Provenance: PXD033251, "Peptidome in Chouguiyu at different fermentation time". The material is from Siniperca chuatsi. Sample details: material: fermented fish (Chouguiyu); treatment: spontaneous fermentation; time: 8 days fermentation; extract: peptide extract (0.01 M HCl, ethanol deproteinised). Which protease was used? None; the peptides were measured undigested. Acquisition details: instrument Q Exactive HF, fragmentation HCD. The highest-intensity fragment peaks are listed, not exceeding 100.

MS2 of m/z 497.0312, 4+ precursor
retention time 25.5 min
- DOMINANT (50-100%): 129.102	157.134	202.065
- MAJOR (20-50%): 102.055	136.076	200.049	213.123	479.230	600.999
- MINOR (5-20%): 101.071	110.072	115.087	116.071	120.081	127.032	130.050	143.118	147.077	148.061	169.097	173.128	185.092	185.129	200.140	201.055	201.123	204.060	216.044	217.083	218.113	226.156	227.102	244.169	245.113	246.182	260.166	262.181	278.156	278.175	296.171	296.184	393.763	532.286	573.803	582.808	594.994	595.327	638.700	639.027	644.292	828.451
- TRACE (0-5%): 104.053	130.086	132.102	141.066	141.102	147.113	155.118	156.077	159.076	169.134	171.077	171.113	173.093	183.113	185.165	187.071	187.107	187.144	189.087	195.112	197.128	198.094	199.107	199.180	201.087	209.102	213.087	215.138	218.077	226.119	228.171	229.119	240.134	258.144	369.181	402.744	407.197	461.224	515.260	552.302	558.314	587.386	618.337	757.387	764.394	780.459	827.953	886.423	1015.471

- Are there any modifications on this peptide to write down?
  Negative.

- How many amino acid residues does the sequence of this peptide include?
  17 residues.

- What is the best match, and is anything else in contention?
  AIQRTEELEEAKKKLAQ 0.95

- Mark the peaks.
  101.071 immonium Q
102.055 immonium E
130.050 y1-NH3
147.077 y1
157.134 a2
185.129 b2
201.087 y2-NH3
218.113 y2
393.763 y7²⁺
552.302 b14³⁺
558.314 y14³⁺
587.386 y5
600.999 y15³⁺
638.700 y16³⁺
827.953 b14²⁺
828.451 y14-NH3²⁺

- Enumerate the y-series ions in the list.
  y1, y2, y5, y7, y14, y15 and y16.

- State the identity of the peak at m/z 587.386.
  m/z 587.386 is due to y5, that is, the last 5 residues (KKLAQ), charge 1+.